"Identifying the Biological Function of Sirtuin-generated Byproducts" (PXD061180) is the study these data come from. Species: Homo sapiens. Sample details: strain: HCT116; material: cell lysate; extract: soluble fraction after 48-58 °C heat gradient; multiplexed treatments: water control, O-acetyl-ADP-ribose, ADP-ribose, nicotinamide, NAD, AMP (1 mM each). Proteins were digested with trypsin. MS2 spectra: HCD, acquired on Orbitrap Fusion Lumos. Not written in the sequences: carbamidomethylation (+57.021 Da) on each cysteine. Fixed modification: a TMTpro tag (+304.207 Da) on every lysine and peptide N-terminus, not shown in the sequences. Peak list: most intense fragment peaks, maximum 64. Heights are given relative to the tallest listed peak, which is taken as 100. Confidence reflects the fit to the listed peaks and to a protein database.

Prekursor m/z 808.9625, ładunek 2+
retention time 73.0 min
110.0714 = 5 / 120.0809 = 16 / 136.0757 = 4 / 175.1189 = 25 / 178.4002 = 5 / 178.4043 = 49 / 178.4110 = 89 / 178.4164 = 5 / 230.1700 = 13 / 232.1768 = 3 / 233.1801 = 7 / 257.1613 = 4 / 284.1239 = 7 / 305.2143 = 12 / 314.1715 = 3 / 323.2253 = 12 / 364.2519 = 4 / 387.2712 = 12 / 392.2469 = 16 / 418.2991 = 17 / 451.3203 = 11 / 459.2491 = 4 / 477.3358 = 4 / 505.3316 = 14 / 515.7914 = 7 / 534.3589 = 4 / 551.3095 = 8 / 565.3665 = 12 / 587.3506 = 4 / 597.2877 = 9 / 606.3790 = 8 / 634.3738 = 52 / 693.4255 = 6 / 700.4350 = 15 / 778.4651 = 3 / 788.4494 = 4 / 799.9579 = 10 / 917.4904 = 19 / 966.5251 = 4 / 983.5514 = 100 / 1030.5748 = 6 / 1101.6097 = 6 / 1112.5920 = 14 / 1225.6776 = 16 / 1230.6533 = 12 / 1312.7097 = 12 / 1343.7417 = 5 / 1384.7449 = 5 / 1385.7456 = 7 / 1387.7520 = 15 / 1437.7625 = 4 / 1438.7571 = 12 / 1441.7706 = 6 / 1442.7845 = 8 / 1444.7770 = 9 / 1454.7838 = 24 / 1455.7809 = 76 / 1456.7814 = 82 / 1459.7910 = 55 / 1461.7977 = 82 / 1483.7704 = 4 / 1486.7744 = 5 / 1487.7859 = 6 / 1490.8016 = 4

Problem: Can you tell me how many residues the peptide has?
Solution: Residues: 12.

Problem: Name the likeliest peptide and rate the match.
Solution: SLEPGELAELVR
Confidence in the match: 99%

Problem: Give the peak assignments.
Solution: 175.1189 = y(1) | 257.1613 = y(2)-NH3 | 284.1239 = int EPG | 305.2143 = whole tag | 314.1715 = int ELA | 364.2519 = a(1) | 387.2712 = y(3) | 392.2469 = b(1) | 477.3358 = a(2) | 505.3316 = b(2) | 587.3506 = y(5) | 597.2877 = int PGELAE | 606.3790 = a(3) | 634.3738 = b(3) | 700.4350 = y(6) | 788.4494 = b(5) | 799.9579 = precursor-H2O^2 | 917.4904 = b(6) | 966.5251 = y(9)-NH3 | 983.5514 = y(9) | 1030.5748 = b(7) | 1101.6097 = b(8) | 1112.5920 = y(10) | 1225.6776 = y(11) | 1230.6533 = b(9) | 1343.7417 = b(10)

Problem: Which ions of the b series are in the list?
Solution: b1, b2, b3, b5, b6, b7, b8, b9 and b10.

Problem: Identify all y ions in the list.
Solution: y1, y3, y5, y6, y9, y10 and y11.

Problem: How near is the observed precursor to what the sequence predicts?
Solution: The calculated m/z comes out at 808.9626, for an error of -0.1 ppm.

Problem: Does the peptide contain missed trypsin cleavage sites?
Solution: No missed sites.